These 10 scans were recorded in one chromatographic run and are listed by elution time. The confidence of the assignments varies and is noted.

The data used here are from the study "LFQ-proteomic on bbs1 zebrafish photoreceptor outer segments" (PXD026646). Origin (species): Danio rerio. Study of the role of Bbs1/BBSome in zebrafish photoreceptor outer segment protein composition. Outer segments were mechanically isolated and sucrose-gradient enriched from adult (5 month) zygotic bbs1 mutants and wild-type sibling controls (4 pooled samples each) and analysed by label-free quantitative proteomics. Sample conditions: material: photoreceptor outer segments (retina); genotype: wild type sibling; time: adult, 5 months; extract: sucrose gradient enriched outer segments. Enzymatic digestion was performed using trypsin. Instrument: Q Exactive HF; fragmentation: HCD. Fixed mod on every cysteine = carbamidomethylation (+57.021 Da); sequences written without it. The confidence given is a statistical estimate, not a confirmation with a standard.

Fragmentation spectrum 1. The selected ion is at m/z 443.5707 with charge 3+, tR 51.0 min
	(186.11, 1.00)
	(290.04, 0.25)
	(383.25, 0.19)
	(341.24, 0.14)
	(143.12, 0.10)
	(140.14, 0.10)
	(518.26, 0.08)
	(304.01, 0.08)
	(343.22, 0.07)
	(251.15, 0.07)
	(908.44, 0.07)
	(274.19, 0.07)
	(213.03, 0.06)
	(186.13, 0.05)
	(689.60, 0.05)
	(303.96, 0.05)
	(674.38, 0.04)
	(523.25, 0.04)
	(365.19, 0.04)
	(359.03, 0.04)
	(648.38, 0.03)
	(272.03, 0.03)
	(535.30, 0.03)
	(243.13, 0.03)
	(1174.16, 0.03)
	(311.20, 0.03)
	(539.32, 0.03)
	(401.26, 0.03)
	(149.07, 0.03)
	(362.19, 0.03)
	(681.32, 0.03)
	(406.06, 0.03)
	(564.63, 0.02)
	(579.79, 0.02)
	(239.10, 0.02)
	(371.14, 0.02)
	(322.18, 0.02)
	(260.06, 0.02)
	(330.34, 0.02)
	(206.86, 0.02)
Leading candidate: AVLHNIYDEVR
Conf.: 99%
Next best: none found
Peak assignments: a2 (143.12); y2 (274.19); y4 (518.26); y8 2+ (523.25); b5 (535.30); y9 2+ (579.79); b6 (648.38); y5 (681.32); y7 (908.44)

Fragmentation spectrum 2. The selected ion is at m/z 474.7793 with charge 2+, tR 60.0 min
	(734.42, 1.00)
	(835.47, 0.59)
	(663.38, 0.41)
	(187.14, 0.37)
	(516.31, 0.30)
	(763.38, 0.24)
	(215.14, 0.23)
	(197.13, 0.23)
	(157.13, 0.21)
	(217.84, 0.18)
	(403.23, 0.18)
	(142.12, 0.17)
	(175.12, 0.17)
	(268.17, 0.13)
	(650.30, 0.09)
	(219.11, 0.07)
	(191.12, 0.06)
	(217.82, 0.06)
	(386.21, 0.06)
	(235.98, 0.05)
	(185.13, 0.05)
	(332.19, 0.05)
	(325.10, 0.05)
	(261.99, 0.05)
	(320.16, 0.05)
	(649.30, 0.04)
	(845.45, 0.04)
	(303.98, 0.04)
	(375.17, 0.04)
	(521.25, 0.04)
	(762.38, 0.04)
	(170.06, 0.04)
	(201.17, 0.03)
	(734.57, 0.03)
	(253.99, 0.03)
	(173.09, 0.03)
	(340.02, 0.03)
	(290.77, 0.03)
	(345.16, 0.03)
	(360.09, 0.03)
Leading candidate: ITAFIVER
Conf.: 99%
Next best: none found
Peak assignments: internal TA (173.09); y1 (175.12); a2 (187.14); internal AF-CO (191.12); b2-H2O (197.13); b2 (215.14); internal AF (219.11); b3-H2O (268.17); y5 2+ (332.19); y3-NH3 (386.21); y3 (403.23); y4 (516.31); y5 (663.38); y6 (734.42); y7 (835.47)

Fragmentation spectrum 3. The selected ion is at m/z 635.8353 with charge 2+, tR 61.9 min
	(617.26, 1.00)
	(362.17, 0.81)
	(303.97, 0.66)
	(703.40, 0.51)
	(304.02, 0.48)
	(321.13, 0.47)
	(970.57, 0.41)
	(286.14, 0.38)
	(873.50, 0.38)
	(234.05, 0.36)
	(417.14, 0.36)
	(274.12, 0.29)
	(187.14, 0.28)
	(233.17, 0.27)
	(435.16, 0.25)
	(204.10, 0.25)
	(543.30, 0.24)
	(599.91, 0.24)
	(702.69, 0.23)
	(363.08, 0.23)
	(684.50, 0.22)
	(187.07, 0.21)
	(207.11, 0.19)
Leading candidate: GENPGLSIGDIAK
Conf.: 90%
Next best: none found
Peak assignments: b2 (187.07); y7 (703.40); y9 (873.50); y10 (970.57)

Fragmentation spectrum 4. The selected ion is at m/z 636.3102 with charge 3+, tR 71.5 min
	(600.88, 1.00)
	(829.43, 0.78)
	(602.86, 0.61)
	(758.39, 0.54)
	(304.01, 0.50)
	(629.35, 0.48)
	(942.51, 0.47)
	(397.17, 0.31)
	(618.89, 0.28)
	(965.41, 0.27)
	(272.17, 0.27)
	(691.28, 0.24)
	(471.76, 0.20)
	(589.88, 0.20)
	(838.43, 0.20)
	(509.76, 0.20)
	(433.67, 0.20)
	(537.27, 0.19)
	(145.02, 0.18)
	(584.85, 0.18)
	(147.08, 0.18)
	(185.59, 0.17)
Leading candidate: IGGM[+15.9949]QM[+15.9949]DTVLAEGLHFR
Conf.: 90%
Next best: none found
Peak assignments: y8 2+ (471.76); y5 (629.35); y6 (758.39); y7 (829.43); y8 (942.51); b9 (965.41)

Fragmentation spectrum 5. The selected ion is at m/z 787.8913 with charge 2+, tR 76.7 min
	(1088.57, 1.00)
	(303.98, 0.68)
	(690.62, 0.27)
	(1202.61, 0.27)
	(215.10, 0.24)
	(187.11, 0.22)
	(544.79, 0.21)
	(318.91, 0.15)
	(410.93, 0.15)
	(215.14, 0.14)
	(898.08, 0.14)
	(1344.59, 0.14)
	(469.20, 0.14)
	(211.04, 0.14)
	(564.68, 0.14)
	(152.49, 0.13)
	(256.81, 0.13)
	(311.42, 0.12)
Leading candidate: DVGTNPTELQEMLK
Conf.: 60%
Next best: something unlisted - 40%
Peak assignments: a2 (187.11); b2 (215.10); b5-H2O (469.20); y9 2+ (544.79); y9 (1088.57); y10 (1202.61)

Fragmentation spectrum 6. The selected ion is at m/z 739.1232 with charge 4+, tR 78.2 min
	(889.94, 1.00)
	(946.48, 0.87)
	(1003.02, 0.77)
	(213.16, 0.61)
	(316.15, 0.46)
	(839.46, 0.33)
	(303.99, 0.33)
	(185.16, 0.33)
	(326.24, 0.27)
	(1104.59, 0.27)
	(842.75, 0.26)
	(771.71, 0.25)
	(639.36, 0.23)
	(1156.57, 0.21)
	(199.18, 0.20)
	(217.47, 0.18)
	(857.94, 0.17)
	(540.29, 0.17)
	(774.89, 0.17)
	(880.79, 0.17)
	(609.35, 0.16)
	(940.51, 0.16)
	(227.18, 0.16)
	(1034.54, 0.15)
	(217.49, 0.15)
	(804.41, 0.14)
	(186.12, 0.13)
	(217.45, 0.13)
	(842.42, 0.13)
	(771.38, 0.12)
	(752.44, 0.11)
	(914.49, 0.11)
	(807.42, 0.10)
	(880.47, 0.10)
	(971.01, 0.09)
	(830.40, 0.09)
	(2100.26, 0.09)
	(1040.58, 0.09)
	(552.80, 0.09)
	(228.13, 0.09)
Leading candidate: SDLLNVDEGLERPMSAASQTSIVVHER
Conf.: 90%
Next best: none found
Peak assignments: b3 (316.15); y4 (540.29); y5 (639.36); y6 (752.44); y21 3+ (771.38); y21 3+ 13C (771.71); y22 3+ (804.41); y23 3+ (842.42); y23 3+ 13C (842.75); y8 (940.51); y19 2+ (1034.54); y21 2+ (1156.57)

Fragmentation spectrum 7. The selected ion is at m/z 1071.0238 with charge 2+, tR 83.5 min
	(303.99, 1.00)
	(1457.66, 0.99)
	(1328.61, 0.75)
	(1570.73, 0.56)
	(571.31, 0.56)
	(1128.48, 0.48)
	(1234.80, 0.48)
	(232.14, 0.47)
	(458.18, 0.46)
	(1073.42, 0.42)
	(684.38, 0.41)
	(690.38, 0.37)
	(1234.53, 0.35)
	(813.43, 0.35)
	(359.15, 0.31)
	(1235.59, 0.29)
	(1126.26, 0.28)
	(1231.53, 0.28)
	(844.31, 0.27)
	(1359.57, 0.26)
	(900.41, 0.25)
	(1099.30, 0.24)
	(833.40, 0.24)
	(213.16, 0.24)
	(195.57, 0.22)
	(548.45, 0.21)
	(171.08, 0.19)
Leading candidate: VTEQLIESINNGDFEAYAK
Conf.: 90%
Next best: none found
Peak assignments: b5 (571.31); b6 (684.38); b7 (813.43); y15-H2O 2+ (833.40); y8 (900.41); y10 (1128.48); y12 (1328.61); y13 (1457.66); y14 (1570.73)

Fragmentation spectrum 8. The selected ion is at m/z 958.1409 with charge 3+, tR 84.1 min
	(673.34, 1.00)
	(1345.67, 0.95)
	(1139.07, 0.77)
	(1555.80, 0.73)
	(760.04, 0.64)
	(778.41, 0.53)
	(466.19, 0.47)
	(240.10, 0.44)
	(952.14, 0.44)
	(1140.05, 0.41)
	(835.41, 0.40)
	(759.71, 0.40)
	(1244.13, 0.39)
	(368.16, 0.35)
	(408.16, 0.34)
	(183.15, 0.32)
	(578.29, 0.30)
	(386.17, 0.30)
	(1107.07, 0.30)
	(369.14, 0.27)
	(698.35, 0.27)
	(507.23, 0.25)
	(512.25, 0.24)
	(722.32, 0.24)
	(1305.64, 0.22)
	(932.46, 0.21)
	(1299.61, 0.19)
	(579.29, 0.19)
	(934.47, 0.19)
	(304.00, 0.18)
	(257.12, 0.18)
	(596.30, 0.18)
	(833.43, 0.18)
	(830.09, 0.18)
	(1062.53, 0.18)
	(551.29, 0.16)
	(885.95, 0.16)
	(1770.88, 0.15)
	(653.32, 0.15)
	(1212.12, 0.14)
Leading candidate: QQEPLPYM[+15.9949]VSQPLPWQVHSVSYSR
Conf.: 90%
Next best: none found
Peak assignments: b2-NH3 (240.10); b2 (257.12); b3-H2O (368.16); b3-NH3 (369.14); b3 (386.17); internal PYM[+15.9949] (408.16); b4-NH3 (466.19); internal PYM[+15.9949]V (507.23); y4 (512.25); b5-H2O (578.29); b5-NH3 (579.29); b5 (596.30); y11 2+ (673.34); y6 (698.35); internal PYM[+15.9949]VSQ (722.32); y13 2+ (778.41); y14-H2O 2+ (833.43); y7 (835.41); y15 2+ (885.95); y8 (934.47); p-H2O 3+ (952.14); y9 (1062.53); y19-CH4SO 2+ (1107.07); y19 2+ (1139.07); y21-CH4SO 2+ (1212.12); y21 2+ (1244.13); b11-H2O (1299.61); y11 (1345.67); y13 (1555.80); y15 (1770.88)

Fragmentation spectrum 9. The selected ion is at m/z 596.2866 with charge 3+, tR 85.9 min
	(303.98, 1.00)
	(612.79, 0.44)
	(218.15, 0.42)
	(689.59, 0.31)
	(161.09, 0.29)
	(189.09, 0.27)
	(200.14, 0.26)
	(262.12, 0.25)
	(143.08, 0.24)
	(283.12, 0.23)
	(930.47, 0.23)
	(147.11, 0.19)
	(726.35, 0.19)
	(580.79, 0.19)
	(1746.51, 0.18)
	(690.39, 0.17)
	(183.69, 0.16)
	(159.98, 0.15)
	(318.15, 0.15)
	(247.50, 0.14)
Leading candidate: STFNIFM[+15.9949]AEHFVEAK
Conf.: 90%
Next best: none found
Peak assignments: y1 (147.11); a2 (161.09); b2 (189.09); y2-H2O (200.14); y2 (218.15); internal FN (262.12); b3-H2O (318.15); y10-CH4SO 2+ (580.79); y10 2+ (612.79); y12 2+ (726.35); y8 (930.47)

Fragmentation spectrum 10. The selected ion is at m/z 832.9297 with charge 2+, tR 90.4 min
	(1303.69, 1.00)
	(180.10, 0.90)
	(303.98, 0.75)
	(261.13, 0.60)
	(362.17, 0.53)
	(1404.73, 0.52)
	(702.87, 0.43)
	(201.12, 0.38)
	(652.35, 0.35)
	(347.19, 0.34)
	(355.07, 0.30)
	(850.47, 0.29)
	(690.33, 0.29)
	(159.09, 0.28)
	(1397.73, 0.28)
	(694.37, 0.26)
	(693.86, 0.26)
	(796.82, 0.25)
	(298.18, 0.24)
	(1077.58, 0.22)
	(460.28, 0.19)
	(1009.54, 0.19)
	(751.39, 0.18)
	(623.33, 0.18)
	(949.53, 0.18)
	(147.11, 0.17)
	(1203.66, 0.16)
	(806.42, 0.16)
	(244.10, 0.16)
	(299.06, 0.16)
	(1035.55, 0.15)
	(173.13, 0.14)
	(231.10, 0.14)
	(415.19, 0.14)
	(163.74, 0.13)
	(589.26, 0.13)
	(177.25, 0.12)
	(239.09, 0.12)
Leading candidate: LM[+15.9949]TPEQVVQYIAEK
Conf.: 99%
Next best: none found
Peak assignments: y1 (147.11); b2 (261.13); b3-CH4SO (298.18); y3 (347.19); b3 (362.17); y4 (460.28); y5 (623.33); y11 2+ (652.35); y12-H2O 2+ (693.86); y12-NH3 2+ (694.37); y12 2+ (702.87); y6 (751.39); y7 (850.47); y8 (949.53); y9 (1077.58); y11 (1303.69); y12 (1404.73)